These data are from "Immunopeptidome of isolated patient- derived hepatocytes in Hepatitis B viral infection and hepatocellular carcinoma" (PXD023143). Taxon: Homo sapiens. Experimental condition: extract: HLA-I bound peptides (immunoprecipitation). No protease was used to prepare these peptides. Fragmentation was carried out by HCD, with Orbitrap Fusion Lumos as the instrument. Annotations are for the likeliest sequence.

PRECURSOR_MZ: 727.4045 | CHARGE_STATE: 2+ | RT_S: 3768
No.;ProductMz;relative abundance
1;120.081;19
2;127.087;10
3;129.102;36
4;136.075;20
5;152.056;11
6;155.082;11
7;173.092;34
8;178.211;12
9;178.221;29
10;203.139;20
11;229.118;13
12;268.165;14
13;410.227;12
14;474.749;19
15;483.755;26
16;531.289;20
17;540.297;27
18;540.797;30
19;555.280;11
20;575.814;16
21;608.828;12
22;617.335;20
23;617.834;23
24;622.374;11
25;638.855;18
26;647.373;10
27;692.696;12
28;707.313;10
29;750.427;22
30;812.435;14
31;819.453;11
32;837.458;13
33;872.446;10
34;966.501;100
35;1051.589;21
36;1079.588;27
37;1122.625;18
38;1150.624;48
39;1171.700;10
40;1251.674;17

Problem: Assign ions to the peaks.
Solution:
- a2+, 127.087
- b2+, 155.082
- int. AT, 173.092
- y2+, 203.139
- b8-H2O++, 410.227
- b9-H2O++, 474.749
- b9++, 483.755
- b10-H2O++, 531.289
- b10++, 540.297
- b10++ 13C, 540.797
- b11++, 575.814
- b12-H2O++, 617.335
- b12-H2O++ 13C, 617.834
- b6+, 622.374
- b7+, 750.427
- b8-H2O+, 819.453
- b8+, 837.458
- b9+, 966.501
- a10+, 1051.589
- b10+, 1079.588
- a11+, 1122.625
- b11+, 1150.624
- b12+, 1251.674

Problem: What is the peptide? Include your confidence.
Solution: GPRPITQSELATAL (secure)